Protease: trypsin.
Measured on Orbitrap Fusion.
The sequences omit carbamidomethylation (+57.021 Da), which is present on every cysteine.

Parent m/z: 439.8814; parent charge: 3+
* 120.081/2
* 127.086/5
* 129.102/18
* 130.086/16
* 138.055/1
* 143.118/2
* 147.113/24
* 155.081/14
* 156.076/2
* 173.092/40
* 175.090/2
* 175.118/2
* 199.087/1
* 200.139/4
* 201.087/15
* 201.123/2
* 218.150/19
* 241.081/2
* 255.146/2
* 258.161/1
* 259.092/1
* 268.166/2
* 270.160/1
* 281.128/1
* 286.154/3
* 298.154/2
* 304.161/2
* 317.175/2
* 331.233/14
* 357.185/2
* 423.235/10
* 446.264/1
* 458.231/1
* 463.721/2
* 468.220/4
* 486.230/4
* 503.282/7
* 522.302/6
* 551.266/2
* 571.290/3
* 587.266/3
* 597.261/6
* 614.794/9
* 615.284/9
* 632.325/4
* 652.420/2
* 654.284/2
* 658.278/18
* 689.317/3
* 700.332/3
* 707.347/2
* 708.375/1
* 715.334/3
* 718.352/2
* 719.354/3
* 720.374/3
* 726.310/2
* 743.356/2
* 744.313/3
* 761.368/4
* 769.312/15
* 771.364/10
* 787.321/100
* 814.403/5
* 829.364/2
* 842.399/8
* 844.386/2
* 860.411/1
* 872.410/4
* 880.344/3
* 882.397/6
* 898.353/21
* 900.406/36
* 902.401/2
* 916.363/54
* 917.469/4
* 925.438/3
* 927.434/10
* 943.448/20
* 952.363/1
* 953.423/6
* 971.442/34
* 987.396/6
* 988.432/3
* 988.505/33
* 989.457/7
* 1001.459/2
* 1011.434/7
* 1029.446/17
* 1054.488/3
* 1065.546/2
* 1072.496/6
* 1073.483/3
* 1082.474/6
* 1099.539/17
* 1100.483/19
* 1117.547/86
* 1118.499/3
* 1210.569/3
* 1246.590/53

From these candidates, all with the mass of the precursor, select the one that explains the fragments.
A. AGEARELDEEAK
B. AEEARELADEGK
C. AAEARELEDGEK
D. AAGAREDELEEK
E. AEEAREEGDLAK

AEEAREEGDLAK, listed as E.

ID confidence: confident, 99%
Ions assigned: 129.102 = y1-H2O+; 130.086 = y1-NH3+; 147.113 = y1+; 173.092 = a2+; 200.139 = y2-H2O+; 201.087 = b2+; 201.123 = y2-NH3+; 218.150 = y2+; 241.081 = int EE-H2O; 259.092 = int EE; 331.233 = y3+; 446.264 = y4+; 486.230 = int EEAR; 503.282 = y5+; 614.794 = y11-H2O++; 615.284 = y11-NH3++; 632.325 = y6+; 743.356 = y7-H2O+; 761.368 = y7+; 917.469 = y8+; 987.396 = b9+; 988.505 = y9+; 1072.496 = a10+; 1082.474 = b10-H2O+; 1099.539 = y10-H2O+; 1100.483 = b10+; 1117.547 = y10+; 1246.590 = y11+